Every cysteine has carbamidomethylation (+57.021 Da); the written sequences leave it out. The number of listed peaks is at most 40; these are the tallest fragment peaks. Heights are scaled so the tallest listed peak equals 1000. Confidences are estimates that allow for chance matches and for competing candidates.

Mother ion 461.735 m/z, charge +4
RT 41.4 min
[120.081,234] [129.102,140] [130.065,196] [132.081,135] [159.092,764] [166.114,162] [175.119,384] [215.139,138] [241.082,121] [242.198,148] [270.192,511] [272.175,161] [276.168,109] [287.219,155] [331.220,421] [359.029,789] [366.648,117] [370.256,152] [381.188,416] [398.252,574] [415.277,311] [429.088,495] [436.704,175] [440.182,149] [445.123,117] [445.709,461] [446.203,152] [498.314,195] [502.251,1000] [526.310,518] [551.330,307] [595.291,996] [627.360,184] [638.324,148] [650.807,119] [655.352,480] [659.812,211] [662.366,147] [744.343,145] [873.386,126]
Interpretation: RLQQEWLEWEDRR
Estimated confidence: 99%
Monoisotopic mass: 1842.9125 Da; Matched intensity: 68%; Backbone bonds with an ion: 9 of 12; From protein: Ankyrin repeat and SOCS box protein 16 (ASB16, Q96NS5); Location: 17-29; Precursor neutral mass: 1842.911 Da; Stretches of unproven order: R1-L2, W9-D11
Annotated peaks:
159.092	Imm-W
166.114	y2++
175.119	y1+
242.198	a2+
270.192	b2+
331.220	y2+
370.256	a3+
381.188	y5++
398.252	b3+
436.704	y6-H2O++
445.709	y6++
498.314	a4+
502.251	y7++
526.310	b4+
595.291	y8++
627.360	a5+
638.324	b5-NH3+
650.807	y9-H2O++
655.352	b5+
659.812	y9++
744.343	y5-NH3+
873.386	y6-NH3+

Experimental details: Sample organism: Homo sapiens. Spectra were acquired by HCD fragmentation.